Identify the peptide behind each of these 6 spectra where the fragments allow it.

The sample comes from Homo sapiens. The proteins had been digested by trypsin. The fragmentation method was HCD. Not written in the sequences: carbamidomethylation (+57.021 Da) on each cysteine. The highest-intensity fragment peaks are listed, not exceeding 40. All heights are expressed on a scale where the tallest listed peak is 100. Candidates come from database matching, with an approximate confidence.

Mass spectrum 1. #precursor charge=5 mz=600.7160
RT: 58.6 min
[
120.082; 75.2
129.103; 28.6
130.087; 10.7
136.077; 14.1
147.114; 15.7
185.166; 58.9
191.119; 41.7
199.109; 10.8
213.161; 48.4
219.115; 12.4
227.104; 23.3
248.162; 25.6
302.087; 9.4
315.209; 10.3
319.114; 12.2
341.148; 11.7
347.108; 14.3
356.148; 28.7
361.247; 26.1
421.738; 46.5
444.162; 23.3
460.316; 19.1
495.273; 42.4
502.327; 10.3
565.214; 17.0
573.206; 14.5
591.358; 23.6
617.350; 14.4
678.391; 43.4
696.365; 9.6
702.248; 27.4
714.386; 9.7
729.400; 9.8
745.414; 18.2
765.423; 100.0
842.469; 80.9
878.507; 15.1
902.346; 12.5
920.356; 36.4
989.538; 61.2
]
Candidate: [Acetyl]-PKVLVSYKGENKAFYPEEISSMVLTK
Confidence in the match: strong, 90%
Monoisotopic mass: 2998.5725 Da | Order not shown by the fragments: P1-E18
Fragment annotation: y7 765.423, immonium F 120.082, y9-H2O 989.538, internal VL-CO 185.166, internal VL 213.161, y6 678.391, y9-H2O 2+ 495.273, internal AF-CO 191.119, internal PEE 356.148, y1-H2O 129.103, y3 361.247, y2 248.162, y5 591.358, internal PE 227.104, y4 460.316, y1 147.114, y8 878.507, immonium Y 136.077, internal AF 219.115, internal PE-CO 199.109, y1-NH3 130.087

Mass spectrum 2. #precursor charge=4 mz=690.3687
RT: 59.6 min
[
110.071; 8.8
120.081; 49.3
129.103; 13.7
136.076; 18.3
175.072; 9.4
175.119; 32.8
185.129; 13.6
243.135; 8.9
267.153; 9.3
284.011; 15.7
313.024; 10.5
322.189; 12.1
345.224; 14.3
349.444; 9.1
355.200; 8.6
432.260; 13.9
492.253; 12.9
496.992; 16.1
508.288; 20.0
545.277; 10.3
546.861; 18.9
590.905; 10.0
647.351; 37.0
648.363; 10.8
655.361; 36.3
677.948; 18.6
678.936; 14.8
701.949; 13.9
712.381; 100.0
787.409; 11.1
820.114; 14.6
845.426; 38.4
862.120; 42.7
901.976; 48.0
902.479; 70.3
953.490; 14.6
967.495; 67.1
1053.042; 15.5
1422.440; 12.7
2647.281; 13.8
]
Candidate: SSQEIQERLVRAYELMLGFYGIR
Confidence in the match: strong, 90%
Monoisotopic mass: 2757.4272 Da | Order not shown by the fragments: Q3-E14, G21-I22
Fragment annotation: y6 712.381, b15 2+ isotope 902.479, b16 2+ 967.495, immonium F 120.081, b15 2+ 901.976, b22 3+ 862.120, b14 2+ 845.426, y5 655.361, y1 175.119, y4 508.288, immonium Y 136.076, y3 345.224, b2 175.072, internal EI 243.135

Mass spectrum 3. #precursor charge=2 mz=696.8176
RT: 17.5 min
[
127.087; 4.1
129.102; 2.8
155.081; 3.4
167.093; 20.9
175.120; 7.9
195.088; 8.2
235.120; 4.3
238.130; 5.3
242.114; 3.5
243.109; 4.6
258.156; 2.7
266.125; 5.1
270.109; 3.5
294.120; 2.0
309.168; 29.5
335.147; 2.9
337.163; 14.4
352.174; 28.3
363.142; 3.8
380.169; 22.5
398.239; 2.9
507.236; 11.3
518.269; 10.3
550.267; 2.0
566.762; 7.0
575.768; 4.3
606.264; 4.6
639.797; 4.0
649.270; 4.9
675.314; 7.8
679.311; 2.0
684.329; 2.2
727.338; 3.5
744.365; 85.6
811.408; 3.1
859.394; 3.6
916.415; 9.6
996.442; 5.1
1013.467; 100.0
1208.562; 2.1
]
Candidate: [Carbamyl]-AAGHPGDPESQQR
Confidence in the match: very strong, 99%
Monoisotopic mass: 1391.6178 Da | Order not shown by the fragments: A2-G3, P8-E9, S10-Q12
Fragment annotation: y9 1013.467, y6 744.365, a4 352.174, b4 380.169, internal GH-CO 167.093, y9 2+ 507.236, y4 518.269, y8 916.415, internal GH 195.088, y1 175.120, y10-H2O 2+ 566.762, y9-NH3 996.442, internal AGH 266.125, b7 649.270, b3 243.109, y10 2+ 575.768, internal HP 235.120, internal PG-CO 127.087, y12 2+ 639.797, y7 859.394, internal PGD 270.109, y6-NH3 727.338, internal PG 155.081

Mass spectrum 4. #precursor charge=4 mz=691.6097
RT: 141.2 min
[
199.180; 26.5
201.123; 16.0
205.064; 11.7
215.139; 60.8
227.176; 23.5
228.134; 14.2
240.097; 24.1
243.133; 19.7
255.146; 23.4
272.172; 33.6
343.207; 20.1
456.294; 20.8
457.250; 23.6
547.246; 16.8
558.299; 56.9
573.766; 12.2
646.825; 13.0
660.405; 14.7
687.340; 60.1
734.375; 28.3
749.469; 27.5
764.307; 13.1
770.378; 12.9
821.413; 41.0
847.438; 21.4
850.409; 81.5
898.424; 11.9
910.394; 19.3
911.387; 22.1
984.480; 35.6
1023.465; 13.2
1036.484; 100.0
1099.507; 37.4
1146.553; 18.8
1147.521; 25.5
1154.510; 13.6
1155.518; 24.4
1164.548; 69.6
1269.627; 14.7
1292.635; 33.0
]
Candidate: TLEQSNSKLEVQIKQWYETNAPR at M+1
Confidence in the match: strong, 90%
Monoisotopic mass: 2761.4035 Da | Order not shown by the fragments: T1-L2, E3-I13, P22-R23
Fragment annotation: y8 1036.484, y7 850.409, y9 1164.548, b2 215.139, y6 687.340, y5 558.299, y2 272.172, y10 1292.635, y9-NH3 1147.521, y4 457.250, y2-NH3 255.146, y3 343.207, internal LE 243.133, internal VQ 228.134, y10 2+ 646.825, y9-H2O 2+ 573.766

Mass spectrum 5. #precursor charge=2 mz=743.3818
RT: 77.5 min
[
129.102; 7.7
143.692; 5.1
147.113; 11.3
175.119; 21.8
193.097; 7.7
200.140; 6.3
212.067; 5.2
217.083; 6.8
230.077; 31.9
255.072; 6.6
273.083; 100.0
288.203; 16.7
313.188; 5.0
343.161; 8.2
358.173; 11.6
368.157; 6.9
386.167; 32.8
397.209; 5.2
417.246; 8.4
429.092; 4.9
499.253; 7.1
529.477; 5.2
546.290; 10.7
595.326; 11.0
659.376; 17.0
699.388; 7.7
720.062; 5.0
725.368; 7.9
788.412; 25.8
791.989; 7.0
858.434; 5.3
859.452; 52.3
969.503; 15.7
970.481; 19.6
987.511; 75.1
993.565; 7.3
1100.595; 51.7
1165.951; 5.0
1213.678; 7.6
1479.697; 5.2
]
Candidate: [Carbamyl]-N[Deamidated]NLLQAELEELR
Confidence in the match: weak, 55%
Also possible: [Carbamyl]-NN[Deamidated]LLQAELEELR - weak, 45%
Too few site-determining ions to place the modification firmly.
Fragment annotation for the first candidate: b2 273.083, y8 987.511, y7 859.452, y9 1100.595, b3 386.167, y6 788.412, y1 175.119, y8-NH3 970.481, y5 659.376, y2 288.203, y8-H2O 969.503, a3 358.173, y4 546.290, y3 417.246, y10 1213.678, b4 499.253, b3-H2O 368.157, b2-H2O 255.072, internal LQA 313.188

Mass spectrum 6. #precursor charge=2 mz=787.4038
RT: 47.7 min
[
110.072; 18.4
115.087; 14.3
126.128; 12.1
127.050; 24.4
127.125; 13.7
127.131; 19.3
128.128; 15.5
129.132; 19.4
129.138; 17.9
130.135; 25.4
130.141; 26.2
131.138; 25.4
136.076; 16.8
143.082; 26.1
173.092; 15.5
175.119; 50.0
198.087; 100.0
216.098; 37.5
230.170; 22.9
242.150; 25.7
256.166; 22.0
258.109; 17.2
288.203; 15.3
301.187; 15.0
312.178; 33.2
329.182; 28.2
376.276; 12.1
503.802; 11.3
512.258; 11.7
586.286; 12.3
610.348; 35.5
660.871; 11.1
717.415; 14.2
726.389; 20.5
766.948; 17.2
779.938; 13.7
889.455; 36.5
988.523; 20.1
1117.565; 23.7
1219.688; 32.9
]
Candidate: [Carbamyl]-TALQEVYTLAEHR
Confidence in the match: very strong, 99%
Monoisotopic mass: 1572.7896 Da | Order not shown by the fragments: T1-A2, T8-L9, A10-E11
Fragment annotation: b2-H2O 198.087, y1 175.119, b2 216.098, y7 889.455, y2 312.178, b3 329.182, internal LQ 242.150, y9 1117.565, y6 726.389, y8 988.523, immonium H 110.072, internal QE 258.109, immonium Y 136.076, a3 301.187, b5 586.286, y4 512.258